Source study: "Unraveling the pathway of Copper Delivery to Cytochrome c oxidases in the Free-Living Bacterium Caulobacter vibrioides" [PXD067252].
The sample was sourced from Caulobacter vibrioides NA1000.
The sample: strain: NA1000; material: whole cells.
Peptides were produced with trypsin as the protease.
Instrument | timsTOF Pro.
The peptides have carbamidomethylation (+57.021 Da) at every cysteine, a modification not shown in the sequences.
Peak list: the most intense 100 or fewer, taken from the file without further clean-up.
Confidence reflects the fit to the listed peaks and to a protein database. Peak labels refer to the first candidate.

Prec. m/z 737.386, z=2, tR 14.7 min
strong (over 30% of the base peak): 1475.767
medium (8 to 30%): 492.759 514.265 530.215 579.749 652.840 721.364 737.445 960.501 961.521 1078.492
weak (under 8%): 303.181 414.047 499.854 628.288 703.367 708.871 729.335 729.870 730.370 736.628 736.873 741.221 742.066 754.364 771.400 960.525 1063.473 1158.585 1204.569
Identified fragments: 703.367 (y6) | 960.501 (y8 +KE) | 1204.569 (y10 +ED) | 771.400 (b6) | 754.364 (b6-17)
Match: LREDKESQEALR (fairly high, 90%)
Elemental formula: C60H104N20O23; Bonds covered: 3 of 11; Source protein: DNA 3'-5' helicase (addA, A0A0H3CCR6); Taxon: Caulobacter vibrioides; Measured neutral mass: 1472.757 Da